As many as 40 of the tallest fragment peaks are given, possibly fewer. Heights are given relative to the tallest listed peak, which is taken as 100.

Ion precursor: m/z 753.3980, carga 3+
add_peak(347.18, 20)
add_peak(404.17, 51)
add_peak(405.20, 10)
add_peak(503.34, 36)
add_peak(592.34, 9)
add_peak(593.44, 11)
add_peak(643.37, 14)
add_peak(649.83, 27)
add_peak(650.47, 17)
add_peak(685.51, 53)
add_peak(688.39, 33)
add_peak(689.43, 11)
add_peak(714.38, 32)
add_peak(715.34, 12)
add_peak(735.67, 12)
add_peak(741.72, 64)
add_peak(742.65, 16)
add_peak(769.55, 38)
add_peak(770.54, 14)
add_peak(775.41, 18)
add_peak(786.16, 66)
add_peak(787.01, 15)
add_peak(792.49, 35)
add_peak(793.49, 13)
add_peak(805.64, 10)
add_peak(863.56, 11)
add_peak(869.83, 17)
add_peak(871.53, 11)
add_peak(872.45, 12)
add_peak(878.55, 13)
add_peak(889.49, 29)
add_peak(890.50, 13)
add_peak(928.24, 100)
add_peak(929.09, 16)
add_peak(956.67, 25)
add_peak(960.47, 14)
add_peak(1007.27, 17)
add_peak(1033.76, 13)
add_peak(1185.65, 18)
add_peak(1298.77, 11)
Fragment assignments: 347.18: y3, 404.17: y4, 405.20: y4+i, 503.34: y5, 593.44: b9^2, 643.37: y13-18^2, 649.83: b10^2, 685.51: b11^2, 688.39: y7, 689.43: y7+i, 769.55: b5, 770.54: b5+i, 775.41: y8, 786.16: b13^2, 805.64: b14-18^2, 871.53: y9-18, 872.45: y9-17, 878.55: b15^2, 889.49: y9, 890.50: y9+i, 928.24: b16^2, 956.67: b17^2, 960.47: y10, 1007.27: b18^2, 1033.76: b19-18^2, 1185.65: b9, 1298.77: b10
Proposed peptide: [TMT6plex]-LDPTLSVDDLANSGQVGTAR 90%
Mods: a TMT 6/10/11-plex tag on the N-terminus
Chemical formula: C92[13C]4H161N26[15N]O35
Precursor mass error: -1.4 ppm
Intensity explained: 72%
Bond coverage: 10 of 19
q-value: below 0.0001
Protein: TGF-beta receptor type-2 (TGFBR2, P37173)
Location: 404-423
Observed mass: 2257.172 Da

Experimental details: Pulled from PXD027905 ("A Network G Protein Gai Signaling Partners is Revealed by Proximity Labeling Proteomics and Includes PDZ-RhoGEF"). The biological source of the sample is Homo sapiens. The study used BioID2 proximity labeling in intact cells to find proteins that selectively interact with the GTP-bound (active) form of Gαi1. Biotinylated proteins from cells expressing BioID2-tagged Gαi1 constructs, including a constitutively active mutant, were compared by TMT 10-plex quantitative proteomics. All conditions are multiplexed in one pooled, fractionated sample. Proteins were cut into peptides with trypsin. These are CID spectra acquired on Orbitrap Fusion. Expect fragment mass errors of up to 0.5 m/z.